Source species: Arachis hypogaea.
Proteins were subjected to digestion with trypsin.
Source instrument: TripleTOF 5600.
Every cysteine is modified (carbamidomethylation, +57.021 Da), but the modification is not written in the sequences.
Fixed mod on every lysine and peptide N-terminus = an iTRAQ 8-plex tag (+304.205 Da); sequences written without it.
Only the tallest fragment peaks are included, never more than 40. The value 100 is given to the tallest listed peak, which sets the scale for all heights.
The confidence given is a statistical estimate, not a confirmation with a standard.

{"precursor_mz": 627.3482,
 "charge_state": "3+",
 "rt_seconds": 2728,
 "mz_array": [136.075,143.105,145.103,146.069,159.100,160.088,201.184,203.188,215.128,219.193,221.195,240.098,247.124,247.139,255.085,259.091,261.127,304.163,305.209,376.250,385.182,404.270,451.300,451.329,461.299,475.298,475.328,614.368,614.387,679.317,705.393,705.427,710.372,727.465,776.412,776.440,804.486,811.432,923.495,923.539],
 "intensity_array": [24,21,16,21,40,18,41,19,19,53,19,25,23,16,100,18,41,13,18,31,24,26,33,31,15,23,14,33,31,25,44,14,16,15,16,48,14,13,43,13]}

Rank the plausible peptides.
AVTEAFVMLYK
Posterior probability: 0.99
Competing matches: nothing close

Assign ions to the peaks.
136.075: Imm-Y
305.209: intact tag
376.250: b1+
451.329: y1+
475.328: b2+
614.387: y2+
705.393: b4+
727.465: y3+
776.440: b5+
923.495: b6+

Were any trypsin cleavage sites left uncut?
Zero missed sites.

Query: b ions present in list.
b1, b2, b4, b5 and b6.

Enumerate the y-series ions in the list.
y1, y2 and y3.